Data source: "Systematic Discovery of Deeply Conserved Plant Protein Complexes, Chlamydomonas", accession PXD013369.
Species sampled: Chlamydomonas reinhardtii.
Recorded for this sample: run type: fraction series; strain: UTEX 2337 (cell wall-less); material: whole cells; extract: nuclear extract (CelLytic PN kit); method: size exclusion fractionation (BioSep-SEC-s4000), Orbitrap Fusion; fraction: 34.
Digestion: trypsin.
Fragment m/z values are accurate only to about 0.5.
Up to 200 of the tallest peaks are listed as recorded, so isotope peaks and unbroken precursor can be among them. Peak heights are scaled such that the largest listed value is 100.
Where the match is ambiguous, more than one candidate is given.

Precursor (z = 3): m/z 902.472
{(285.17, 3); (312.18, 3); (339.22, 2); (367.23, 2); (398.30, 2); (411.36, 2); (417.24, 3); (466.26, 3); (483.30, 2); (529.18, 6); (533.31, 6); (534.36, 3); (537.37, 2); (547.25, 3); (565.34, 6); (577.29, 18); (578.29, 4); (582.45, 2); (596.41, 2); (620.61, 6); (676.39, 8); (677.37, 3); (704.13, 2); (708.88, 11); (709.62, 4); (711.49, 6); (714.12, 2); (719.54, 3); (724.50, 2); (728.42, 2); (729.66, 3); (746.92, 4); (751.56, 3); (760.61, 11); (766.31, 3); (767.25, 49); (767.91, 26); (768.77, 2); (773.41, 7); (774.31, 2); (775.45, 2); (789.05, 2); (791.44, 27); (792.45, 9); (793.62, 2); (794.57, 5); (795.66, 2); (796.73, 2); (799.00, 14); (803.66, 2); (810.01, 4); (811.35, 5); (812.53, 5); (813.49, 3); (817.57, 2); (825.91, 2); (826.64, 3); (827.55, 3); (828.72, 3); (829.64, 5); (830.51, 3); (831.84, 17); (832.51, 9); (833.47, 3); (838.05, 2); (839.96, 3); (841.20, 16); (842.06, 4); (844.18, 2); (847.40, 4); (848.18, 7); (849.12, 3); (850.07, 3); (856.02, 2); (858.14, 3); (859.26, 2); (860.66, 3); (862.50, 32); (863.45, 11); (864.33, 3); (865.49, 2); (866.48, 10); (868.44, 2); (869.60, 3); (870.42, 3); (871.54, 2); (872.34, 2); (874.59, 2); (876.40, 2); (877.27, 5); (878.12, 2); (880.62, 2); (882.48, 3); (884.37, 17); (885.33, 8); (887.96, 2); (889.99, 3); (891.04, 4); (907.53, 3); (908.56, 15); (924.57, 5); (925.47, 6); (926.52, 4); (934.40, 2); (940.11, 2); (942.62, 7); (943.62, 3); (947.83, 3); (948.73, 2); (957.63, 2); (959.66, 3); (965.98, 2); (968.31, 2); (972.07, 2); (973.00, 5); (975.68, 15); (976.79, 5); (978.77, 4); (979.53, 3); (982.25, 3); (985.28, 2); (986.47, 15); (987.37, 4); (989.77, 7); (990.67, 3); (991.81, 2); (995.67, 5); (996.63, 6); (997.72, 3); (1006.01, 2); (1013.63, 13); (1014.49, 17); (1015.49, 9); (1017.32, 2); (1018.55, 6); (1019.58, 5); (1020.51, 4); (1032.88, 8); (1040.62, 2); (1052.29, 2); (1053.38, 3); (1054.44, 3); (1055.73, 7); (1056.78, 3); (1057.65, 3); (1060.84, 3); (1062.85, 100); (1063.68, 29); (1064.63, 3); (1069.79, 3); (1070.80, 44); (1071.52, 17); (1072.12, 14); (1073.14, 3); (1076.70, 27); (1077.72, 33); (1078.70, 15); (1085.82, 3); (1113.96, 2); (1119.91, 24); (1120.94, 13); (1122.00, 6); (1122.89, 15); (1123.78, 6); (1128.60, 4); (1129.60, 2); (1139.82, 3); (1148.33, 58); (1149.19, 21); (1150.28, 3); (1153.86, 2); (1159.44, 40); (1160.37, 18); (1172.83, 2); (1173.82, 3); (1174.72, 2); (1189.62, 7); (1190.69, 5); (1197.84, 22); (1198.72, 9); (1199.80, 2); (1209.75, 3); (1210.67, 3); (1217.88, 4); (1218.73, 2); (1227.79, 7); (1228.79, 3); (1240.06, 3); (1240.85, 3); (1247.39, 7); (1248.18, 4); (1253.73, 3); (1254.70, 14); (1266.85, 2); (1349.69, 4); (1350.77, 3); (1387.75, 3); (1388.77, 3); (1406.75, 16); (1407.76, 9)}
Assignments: 1014.49 = y18^2, 1062.85 = y19^2 +P, 708.88 = y19^3, 1119.91 = y20^2 +N, 1148.33 = y21^2 +G, 1197.84 = y22^2 +V, 799.00 = y22^3, 831.84 = y23^3 +V, 312.18 = b3 +VLV, 411.36 = b4 +V, 582.45 = b6 +GN
First choice: VLVVGNPC[Carbamidomethyl]NTNALIAMENAPNIPRK [90%]
PTMs: carbamidomethylation on C8
Formula: C116H197N35O35S2
Monoisotopic mass: 2704.4153 Da
Intensity explained: 19%
Cleavages seen: 6 of 24
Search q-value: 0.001
Observed mass: 2704.394 Da
Stretches of unproven order: V1-L2, C8-K25